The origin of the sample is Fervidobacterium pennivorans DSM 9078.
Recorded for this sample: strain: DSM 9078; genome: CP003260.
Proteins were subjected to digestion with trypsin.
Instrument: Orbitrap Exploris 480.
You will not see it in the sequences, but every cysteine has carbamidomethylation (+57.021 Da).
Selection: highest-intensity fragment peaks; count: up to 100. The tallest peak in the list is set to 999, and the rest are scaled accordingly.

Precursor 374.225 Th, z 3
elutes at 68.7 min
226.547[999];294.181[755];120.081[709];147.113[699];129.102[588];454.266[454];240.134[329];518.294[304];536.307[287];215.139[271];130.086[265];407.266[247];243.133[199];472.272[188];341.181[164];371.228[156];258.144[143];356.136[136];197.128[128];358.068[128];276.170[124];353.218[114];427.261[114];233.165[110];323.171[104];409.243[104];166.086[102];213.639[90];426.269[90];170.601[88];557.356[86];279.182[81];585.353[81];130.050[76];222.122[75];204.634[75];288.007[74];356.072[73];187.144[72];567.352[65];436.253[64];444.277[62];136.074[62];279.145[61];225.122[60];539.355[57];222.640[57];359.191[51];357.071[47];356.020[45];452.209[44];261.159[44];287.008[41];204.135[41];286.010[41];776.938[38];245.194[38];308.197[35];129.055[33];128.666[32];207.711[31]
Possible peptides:
  EKTLLEIFK | almost certain
Modifications: none
Elemental formula: C53H89N11O15
Theoretical neutral mass: 1119.6540 Da
Backbone bonds with an ion: 7 of 8
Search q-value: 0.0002
Protein match: Fe-S oxidoreductase (Ferpe_0414, H9UAL1)
Protein's organism: Fervidobacterium pennivorans
Precursor neutral mass: 1119.653 Da
Stretches of unproven order: E1-K2
Fragment matches:
* 120.08 = imm F
* 129.10 = y1-H2O
* 130.09 = y1-NH3
* 147.11 = y1
* 187.14 = int. TL-CO
* 197.13 = int. TL-H2O
* 204.14 = y3^2+
* 215.14 = int. TL
* 225.12 = int. LE-H2O
* 233.17 = int. IF-CO
* 240.13 = b2-H2O
* 243.13 = int. LE
* 258.14 = b2
* 261.16 = int. IF
* 276.17 = y2-H2O
* 294.18 = y2
* 341.18 = b3-H2O
* 359.19 = b3
* 407.27 = y3
* 454.27 = b4-H2O
* 472.27 = b4
* 518.29 = y4-H2O
* 536.31 = y4
* 567.35 = b5-H2O
* 585.35 = b5